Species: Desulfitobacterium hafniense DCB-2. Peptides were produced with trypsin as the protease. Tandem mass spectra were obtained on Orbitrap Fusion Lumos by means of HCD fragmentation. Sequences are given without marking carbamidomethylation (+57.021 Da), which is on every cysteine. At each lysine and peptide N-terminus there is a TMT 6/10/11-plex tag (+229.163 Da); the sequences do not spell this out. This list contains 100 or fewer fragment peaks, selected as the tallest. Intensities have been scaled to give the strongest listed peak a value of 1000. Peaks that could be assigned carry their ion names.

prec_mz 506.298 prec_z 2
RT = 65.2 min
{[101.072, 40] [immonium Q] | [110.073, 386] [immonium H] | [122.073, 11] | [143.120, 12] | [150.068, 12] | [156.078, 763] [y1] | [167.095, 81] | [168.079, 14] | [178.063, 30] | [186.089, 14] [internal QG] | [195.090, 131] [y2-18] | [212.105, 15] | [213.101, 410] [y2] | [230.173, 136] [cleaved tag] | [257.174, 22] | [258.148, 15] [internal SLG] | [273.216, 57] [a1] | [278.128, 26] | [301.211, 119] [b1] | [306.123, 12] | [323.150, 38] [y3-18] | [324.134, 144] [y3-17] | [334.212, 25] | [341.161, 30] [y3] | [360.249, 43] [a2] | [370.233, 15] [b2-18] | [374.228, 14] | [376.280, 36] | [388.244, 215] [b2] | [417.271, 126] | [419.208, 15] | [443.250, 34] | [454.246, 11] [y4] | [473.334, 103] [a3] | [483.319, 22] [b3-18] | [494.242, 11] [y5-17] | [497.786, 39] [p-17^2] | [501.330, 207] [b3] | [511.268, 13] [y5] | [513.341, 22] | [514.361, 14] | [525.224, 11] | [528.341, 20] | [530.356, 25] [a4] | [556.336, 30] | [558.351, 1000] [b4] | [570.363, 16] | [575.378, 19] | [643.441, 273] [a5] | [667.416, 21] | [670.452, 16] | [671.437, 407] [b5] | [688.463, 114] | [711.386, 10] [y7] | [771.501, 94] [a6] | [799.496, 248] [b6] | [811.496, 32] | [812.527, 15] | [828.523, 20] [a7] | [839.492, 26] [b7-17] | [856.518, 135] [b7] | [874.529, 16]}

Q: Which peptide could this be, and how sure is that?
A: ASLGLQGH
ID confidence: 0.99

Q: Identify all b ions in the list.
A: b1, b2, b3, b4, b5, b6 and b7.